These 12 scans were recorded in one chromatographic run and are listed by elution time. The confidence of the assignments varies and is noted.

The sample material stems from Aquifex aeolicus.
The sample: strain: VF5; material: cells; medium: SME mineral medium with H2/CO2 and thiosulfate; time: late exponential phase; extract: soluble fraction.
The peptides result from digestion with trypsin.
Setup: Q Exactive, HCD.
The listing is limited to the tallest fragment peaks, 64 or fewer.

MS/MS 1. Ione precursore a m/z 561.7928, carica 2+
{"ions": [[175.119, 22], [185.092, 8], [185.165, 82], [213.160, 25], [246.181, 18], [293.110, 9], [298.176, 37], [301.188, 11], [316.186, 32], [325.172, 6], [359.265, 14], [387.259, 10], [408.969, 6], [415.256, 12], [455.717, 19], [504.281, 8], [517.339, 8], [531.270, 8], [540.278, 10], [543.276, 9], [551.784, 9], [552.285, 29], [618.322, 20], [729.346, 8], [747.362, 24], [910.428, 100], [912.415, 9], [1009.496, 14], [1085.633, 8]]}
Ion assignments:
910.428: y8
185.165: a2
213.160: b2
747.362: y7
618.322: y6
455.717: y8(2+)
1009.496: y9
Leading candidate: IVYEDNKGGK (strong, 90%)
Modified residues: none; Mass error: -0.6 ppm; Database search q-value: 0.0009; Measured neutral mass: 1121.571 Da

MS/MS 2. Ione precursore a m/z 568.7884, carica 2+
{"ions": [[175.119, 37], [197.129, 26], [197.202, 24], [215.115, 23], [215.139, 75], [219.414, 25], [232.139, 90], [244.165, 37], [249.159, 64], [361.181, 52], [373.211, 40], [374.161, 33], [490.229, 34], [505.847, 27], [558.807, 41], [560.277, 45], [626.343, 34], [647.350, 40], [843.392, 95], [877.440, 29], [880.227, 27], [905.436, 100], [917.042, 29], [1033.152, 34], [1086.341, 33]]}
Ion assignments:
905.436: b7
843.392: y7-NH3
232.139: y2
249.159: a2
361.181: y3
560.277: p-NH3(2+)
647.350: b5
175.119: y1
490.229: y4
877.440: a7
215.115: y2-NH3
Leading candidate: YLVRDEEGR (very strong, 99%)
Modified residues: none; Mass error: +0.1 ppm; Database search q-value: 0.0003; Measured neutral mass: 1135.562 Da

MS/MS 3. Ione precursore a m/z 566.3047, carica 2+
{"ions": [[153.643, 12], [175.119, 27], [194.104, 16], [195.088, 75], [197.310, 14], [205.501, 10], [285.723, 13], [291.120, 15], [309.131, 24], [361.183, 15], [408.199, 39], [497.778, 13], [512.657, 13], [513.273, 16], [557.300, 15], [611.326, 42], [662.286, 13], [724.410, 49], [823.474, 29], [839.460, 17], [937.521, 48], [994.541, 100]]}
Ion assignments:
994.541: y9
195.088: b2
724.410: y6
937.521: y8
611.326: y5
408.199: b4
823.474: y7
175.119: y1
309.131: b3
361.183: y3
291.120: b3-H2O
557.300: p-H2O(2+)
497.778: y9(2+)
Leading candidate: HGNVIHLGER (very strong, 99%)
Modified residues: none; Mass error: +0.3 ppm; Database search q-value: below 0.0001; Measured neutral mass: 1130.595 Da

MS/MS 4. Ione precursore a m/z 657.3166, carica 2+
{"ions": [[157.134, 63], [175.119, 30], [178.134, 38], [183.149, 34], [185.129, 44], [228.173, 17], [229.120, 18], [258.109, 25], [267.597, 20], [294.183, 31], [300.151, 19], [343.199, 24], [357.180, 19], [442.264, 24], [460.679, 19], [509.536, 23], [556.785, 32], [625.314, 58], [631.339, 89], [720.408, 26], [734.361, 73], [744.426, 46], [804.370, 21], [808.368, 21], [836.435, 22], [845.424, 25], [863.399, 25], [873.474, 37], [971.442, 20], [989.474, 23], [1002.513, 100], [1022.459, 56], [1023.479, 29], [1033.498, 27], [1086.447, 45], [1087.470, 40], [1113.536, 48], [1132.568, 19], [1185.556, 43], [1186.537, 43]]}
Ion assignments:
1086.447: y9
1185.556: y10
294.183: y2
343.199: b3
442.264: b4
808.368: y7-CH4SO
971.442: y8
228.173: b2
Leading candidate: KVDVMDM(+15.99)GQFK (weak, 45%) or KVDVM(+15.99)DMGQFK (weak, 45%)
Too few site-determining ions to place the modification firmly.
Measured neutral mass: 1312.619 Da

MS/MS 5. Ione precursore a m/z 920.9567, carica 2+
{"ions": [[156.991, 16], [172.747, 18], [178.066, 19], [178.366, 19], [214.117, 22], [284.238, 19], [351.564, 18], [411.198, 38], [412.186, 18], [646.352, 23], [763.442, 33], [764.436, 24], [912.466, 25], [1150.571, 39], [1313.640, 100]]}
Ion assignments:
1313.640: y11
1150.571: y10
411.198: b4-H2O
763.442: y6
214.117: b2
412.186: b4-NH3
Leading candidate: VNNTVYDTGNPKDYLK (strong, 90%)
Modified residues: none; Mass error: -0.8 ppm; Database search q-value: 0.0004; Measured neutral mass: 1839.899 Da

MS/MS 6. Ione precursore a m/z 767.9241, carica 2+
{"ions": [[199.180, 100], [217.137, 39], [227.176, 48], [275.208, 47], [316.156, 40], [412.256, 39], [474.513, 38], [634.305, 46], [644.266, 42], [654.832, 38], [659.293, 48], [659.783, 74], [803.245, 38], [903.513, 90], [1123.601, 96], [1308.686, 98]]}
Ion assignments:
199.180: a2
1308.686: y12
1123.601: y10
903.513: y8
227.176: b2
275.208: y2
412.256: b4
Leading candidate: LLGQGYSVEEALKK (strong, 90%)
Modified residues: none; Mass error: -4.3 ppm; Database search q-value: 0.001; Measured neutral mass: 1533.834 Da

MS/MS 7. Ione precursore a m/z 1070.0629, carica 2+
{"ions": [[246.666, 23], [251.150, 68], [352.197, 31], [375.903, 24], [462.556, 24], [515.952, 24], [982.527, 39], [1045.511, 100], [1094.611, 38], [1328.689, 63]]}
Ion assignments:
1045.511: y9
251.150: b2
1328.689: y12
1094.611: b11
352.197: b3
Leading candidate: IHTSTATVAVLPEVDETDIK (weak, 60%)
Measured neutral mass: 2138.111 Da

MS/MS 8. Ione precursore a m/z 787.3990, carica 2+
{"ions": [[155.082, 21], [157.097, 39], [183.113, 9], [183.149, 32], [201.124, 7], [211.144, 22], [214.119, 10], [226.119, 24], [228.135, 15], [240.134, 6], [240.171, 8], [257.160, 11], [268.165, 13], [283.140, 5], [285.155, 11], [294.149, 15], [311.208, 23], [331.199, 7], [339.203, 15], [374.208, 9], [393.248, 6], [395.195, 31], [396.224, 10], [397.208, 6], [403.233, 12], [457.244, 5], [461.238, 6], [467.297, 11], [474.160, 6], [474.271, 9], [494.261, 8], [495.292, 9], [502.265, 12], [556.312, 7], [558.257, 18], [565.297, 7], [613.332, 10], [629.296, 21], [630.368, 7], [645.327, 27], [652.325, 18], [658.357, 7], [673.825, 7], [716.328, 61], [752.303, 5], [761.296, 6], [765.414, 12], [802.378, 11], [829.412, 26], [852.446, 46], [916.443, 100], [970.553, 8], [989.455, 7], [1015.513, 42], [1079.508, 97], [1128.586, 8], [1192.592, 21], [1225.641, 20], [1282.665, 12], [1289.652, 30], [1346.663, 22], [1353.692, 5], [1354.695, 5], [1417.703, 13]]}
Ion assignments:
916.443: y8
1079.508: y9
716.328: y6
852.446: y8-CH4SO
1015.513: y9-CH4SO
157.097: b2
183.149: internal-PL-CO
395.195: y3
1289.652: y11
645.327: y11(2+)
829.412: y7
226.119: internal-AGP
211.144: internal-PL
1346.663: y12
1192.592: y10
629.296: y5
155.082: internal-GP
1225.641: y11-CH4SO
652.325: y6-CH4SO
558.257: y4
339.203: internal-AGPL
228.135: b3
294.149: y2
1417.703: y13
268.165: internal-GPL
765.414: y7-CH4SO
1282.665: y12-CH4SO
285.155: b4
467.297: a6
257.160: a4
495.292: b6
183.113: internal-SI-H2O
374.208: internal-PLY
494.261: y4-CH4SO
1128.586: y10-CH4SO
565.297: y5-CH4SO
331.199: y3-CH4SO
201.124: internal-SI
658.357: b7
461.238: internal-PLYS
Leading candidate: GVAGPLYSISAYTM(+15.99)K (very strong, 99%)
Modified residues: oxidation on M14; Mass error: -1.5 ppm; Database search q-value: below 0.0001; Measured neutral mass: 1572.783 Da

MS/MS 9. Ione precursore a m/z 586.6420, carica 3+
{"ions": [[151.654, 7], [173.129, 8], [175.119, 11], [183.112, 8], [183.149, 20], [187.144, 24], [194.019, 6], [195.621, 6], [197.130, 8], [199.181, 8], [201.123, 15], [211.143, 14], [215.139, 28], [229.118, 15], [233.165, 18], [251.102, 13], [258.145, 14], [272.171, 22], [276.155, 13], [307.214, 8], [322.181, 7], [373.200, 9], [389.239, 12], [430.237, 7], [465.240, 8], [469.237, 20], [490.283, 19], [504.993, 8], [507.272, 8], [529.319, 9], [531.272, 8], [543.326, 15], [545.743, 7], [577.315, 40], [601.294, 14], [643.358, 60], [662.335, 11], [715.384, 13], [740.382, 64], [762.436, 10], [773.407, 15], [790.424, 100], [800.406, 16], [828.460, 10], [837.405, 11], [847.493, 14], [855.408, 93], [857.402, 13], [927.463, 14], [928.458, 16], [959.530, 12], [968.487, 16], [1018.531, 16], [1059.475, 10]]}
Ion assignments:
790.424: b7
855.408: y7
740.382: y6
643.358: b6
577.315: y5
215.139: internal-TL
187.144: internal-TL-CO
490.283: y4
968.487: y8
1018.531: b9
229.118: internal-LD
201.123: internal-LD-CO
258.145: y2-H2O
276.155: y2
251.102: internal-YS
389.239: y3
837.405: y7-H2O
307.214: b3-H2O
197.130: internal-PV
322.181: b6(2+)
Leading candidate: KPVNFGFLDYSTLEK (very strong, 99%)
Modified residues: none; Mass error: +0.3 ppm; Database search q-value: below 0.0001; Measured neutral mass: 1756.904 Da

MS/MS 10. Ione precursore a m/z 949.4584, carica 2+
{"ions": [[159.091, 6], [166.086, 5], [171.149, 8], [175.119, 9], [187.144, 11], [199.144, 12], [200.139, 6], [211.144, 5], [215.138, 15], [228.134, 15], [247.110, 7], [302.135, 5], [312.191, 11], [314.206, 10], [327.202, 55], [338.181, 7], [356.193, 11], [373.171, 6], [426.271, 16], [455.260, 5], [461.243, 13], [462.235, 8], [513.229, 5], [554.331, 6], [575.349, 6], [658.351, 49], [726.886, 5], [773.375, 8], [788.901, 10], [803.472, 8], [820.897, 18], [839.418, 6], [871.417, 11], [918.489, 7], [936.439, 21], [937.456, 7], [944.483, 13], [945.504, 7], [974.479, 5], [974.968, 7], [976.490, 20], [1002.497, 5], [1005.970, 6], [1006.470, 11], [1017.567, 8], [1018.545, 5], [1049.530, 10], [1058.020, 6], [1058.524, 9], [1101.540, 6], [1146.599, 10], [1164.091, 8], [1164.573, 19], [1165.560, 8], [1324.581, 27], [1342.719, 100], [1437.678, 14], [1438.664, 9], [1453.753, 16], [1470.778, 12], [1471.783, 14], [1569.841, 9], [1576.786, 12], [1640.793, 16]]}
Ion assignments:
658.351: y6
1324.581: y11
936.439: y8
1164.573: y10
215.138: b2
1437.678: y12
461.243: b4
187.144: a2
1049.530: y9
314.206: b3
175.119: y1
462.235: y4
773.375: y7
Leading candidate: TLVM(+15.99)IC(+57.02)DIYDPVTGER (very strong, 99%)
Modified residues: oxidation on M4 and carbamidomethylation on C6; Mass error: +3.2 ppm; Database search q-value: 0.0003; Measured neutral mass: 1896.902 Da
Looks chimeric with: VVQVQPVEVDVESLVTR/2 at m/z 948.53, with b2 199.144, b3 327.202, b4 426.271, b5 554.331, y5 575.349, y8 918.489, y10 1146.599, y12 1342.719, y13 1470.778, y14 1569.841

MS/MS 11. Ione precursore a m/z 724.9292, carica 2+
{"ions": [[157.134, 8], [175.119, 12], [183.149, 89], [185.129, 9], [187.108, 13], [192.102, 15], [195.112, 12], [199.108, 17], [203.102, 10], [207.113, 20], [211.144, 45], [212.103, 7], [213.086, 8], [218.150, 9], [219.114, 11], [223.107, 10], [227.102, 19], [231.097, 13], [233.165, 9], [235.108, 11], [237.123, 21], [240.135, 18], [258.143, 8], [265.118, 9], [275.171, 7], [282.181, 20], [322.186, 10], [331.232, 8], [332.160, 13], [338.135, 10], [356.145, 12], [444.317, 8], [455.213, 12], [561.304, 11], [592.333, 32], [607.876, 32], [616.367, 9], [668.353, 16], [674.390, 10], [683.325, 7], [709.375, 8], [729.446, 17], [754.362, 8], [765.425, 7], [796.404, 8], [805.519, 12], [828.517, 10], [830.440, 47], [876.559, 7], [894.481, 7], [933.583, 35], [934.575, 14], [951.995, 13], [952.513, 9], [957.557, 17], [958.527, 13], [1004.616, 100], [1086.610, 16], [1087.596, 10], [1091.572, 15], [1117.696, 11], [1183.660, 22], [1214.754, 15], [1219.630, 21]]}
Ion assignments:
1004.616: y10
933.583: y9
607.876: y12(2+)
282.181: internal-PIA
207.113: a2
1214.754: y12
332.160: b3
805.519: y7
1117.696: y11
235.108: b2
218.150: y2
331.232: y3
444.317: y4
876.559: y8
Leading candidate: AYPIAGATFILLAK (very strong, 99%)
Modified residues: none; Mass error: -0.0 ppm; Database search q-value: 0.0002; Measured neutral mass: 1447.844 Da
Looks chimeric with: YTPEEVLDLIQK/2 at m/z 724.39, with b2 265.118, y2 275.171, y5 616.367, y7 828.517, y8 957.557, y9 1086.610, y10 1183.660

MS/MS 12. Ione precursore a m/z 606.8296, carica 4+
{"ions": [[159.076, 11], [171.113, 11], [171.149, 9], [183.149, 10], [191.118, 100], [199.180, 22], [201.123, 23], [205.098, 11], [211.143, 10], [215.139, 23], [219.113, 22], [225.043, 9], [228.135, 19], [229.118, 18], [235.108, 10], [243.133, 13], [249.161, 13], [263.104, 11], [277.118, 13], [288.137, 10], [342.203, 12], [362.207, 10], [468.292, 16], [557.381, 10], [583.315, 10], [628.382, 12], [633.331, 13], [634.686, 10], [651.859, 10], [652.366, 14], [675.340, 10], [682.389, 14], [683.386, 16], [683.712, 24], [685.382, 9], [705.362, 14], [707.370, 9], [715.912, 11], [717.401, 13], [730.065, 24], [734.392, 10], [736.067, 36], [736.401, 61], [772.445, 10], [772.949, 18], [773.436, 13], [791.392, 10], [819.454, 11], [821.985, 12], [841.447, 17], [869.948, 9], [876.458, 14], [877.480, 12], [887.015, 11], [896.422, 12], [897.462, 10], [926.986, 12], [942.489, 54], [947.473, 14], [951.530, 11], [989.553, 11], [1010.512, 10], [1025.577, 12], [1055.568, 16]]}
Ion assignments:
191.118: a2
736.401: b20(3+)
736.067: y20(3+)
201.123: y2-NH3
219.113: b2
228.135: y6(3+)
772.949: y14(2+) M+1
468.292: y4
683.386: y18(3+)
876.458: y8
682.389: y6
652.366: y12(2+) M+1
342.203: internal-EVL
821.985: y15(2+)
989.553: y9
819.454: y7
715.912: y13(2+)
651.859: y12(2+)
583.315: y5
772.445: y14(2+)
Leading candidate: AFGTFEEVLKALELGHVDIHAK (very strong, 99%)
Modified residues: none; Mass error: +1.8 ppm; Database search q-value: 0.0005; Measured neutral mass: 2423.289 Da